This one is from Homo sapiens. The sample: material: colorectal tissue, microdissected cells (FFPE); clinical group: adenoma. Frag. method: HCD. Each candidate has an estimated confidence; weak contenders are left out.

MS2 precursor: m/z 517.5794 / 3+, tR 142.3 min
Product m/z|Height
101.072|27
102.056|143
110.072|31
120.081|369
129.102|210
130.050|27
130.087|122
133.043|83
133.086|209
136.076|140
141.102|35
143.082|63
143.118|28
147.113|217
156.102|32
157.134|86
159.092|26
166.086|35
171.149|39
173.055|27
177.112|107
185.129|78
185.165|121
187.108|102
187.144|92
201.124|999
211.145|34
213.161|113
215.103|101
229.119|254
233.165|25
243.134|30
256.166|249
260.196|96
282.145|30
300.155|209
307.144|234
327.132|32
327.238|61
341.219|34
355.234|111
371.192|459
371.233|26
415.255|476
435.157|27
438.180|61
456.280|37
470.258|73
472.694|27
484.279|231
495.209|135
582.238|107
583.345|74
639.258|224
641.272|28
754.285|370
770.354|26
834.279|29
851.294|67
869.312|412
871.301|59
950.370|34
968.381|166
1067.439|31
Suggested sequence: DIAALVVDN(deam)GSGMC(cam)K (99%)
PTMs: deamidation on N9 and carbamidomethylation on C14
Intensity explained: 71%
Cleavages seen: 13 of 14
Precursor neutral mass: 1549.716 Da
Fragment ions: {"y1-H2O": 129.102, "y1-NH3": 130.087, "imm. C(cam)": 133.043, "internal-AA": 143.082, "y1": 147.113, "internal-IA-CO": 157.134, "internal-N(deam)G": 173.055, "internal-IA": 185.129, "internal-LV-CO": 185.165, "internal-VD-CO": 187.108, "a2": 201.124, "internal-LV": 213.161, "internal-VD": 215.103, "b2": 229.119, "internal-IAA": 256.166, "b3-H2O": 282.145, "b3": 300.155, "y2": 307.144, "internal-AALV": 355.234, "b4": 371.192, "y8²⁺": 435.157, "y3": 438.180, "a5": 456.280, "b5": 484.279, "y4": 495.209, "y5": 582.238, "b6": 583.345, "y6": 639.258, "y7": 754.285, "y8-H2O": 851.294, "y8": 869.312, "y9-H2O": 950.370, "y9": 968.381, "y10": 1067.439}